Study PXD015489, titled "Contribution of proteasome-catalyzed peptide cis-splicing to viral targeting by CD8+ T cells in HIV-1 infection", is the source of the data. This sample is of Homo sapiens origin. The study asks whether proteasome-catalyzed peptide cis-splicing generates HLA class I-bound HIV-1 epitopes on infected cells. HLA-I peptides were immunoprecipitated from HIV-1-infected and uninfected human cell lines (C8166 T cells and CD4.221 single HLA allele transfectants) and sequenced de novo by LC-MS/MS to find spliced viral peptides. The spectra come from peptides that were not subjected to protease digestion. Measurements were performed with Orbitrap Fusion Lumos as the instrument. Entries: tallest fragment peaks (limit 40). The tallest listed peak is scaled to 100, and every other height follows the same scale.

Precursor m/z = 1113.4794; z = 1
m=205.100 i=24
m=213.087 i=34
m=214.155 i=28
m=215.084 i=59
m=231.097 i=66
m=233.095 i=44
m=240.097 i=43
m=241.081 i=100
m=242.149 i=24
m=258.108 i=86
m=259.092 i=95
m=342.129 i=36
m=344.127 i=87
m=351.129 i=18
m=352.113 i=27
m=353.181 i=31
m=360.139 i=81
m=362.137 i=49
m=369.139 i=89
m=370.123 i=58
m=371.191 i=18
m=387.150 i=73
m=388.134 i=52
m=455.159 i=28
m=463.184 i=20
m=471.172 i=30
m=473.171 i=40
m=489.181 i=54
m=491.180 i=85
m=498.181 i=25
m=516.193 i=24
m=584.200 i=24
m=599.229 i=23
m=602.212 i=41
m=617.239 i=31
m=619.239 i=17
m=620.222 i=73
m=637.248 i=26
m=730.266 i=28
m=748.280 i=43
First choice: MTEEEQIAY
Confidence in the match: 0.99
Modifications: none
Backbone bonds with an ion: 5 of 8
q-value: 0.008
Protein match: 26S proteasome non-ATPase regulatory subunit 4 (PSMD4, P55036)
Protein's organism: Homo sapiens
Precursor neutral mass: 1112.472 Da
Assignments:
205.100	a2
233.095	b2
342.129	int. TEE-18
353.181	int. EQI-18
360.139	int. TEE
362.137	b3
369.139	int. EEQ-18
370.123	int. EEE-18
371.191	int. EQI
387.150	int. EEQ
388.134	int. EEE
463.184	a4
473.171	b4-18
489.181	int. TEEE
491.180	b4
516.193	int. EEEQ
602.212	b5-18
620.222	b5
730.266	b6-18
748.280	b6